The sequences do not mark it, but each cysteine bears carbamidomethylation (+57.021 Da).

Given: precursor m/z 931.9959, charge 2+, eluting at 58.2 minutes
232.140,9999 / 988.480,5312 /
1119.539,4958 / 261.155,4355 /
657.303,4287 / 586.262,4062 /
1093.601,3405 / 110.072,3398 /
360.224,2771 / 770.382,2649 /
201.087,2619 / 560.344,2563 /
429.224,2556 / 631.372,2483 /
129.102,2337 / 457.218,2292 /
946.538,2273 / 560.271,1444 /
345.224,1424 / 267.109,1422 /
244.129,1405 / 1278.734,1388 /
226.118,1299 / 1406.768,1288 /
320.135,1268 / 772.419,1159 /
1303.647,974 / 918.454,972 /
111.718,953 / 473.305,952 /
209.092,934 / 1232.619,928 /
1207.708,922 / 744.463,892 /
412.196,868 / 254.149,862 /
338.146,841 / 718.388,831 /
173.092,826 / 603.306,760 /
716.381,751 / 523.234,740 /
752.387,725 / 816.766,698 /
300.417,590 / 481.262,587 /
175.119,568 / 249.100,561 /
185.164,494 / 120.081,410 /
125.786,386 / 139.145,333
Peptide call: YGVHEAIFAMLASIVNK 0.99
Calculated monoisotopic mass: 1861.9760 Da | Precursor mass error: +0.6 ppm | From protein: Peroxisome proliferator-activated receptor delta (PPARD, Q03181)
Annotation: y2 261.155, y3 360.224, y4 473.305, y5 560.344, y6 631.372, y7 744.463, y9 946.538, y10 1093.601, y13 1406.768, y14++ 772.419, b4 457.218, b5 586.262, b6 657.303, b7 770.382, b9 988.480, b10 1119.539, b10++ 560.271, b11 1232.619, b12 1303.647, b14++ 752.387, y1-H2O 129.102, y2-NH3 244.129, a4 429.224, internal EA-CO 173.092, internal EA 201.087, internal HE-H2O 249.100, internal HE 267.109, internal HEA-H2O 320.135, internal HEA 338.146, immonium H 110.072, immonium F 120.081

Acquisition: Sample species: Homo sapiens. The proteins underwent trypsin digestion. Fragmented by HCD.